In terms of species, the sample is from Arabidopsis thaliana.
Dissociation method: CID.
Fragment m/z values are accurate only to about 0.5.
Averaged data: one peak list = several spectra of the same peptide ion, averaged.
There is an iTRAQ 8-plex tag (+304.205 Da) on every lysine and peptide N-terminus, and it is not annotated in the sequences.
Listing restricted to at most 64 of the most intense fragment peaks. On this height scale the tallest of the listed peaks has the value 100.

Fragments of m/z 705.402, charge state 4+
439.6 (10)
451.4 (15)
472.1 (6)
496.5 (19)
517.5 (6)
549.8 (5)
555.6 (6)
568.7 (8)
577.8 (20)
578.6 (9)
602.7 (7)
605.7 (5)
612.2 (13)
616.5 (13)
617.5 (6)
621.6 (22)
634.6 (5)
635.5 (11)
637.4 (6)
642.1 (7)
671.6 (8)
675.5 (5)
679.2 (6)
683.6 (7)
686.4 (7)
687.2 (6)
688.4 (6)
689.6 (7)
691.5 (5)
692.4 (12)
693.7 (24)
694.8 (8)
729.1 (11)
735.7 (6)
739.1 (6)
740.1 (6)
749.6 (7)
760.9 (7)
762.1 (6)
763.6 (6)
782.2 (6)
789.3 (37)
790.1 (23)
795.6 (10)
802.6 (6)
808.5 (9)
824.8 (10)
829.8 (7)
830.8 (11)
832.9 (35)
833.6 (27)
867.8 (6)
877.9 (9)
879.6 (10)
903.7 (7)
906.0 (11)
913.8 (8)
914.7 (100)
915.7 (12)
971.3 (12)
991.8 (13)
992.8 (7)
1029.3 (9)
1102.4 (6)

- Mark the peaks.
  y1 +K at 451.4, y3 +PS at 635.5, y4 +N at 749.6, y5 +Q at 877.9, y5²⁺ at 439.6, y11²⁺ at 789.3, y12²⁺ +S at 832.9, y13²⁺ +Y at 914.7, y14²⁺ +I at 971.3, y16²⁺ +FD at 1102.4, b2 +IV at 517.5, b3 +V at 616.5, b4 +F at 763.6, b6 +DI at 991.8, b6 13C at 992.8

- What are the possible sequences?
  {"IVVFDIYSPLYDLVQNPSK": "high"}

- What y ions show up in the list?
  y1, y3, y4, y5, y11, y12, y13, y14 and y16.

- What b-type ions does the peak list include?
  b2, b3, b4 and b6.

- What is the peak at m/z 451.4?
  m/z 451.4: y1, the last residue (K), charge 1+.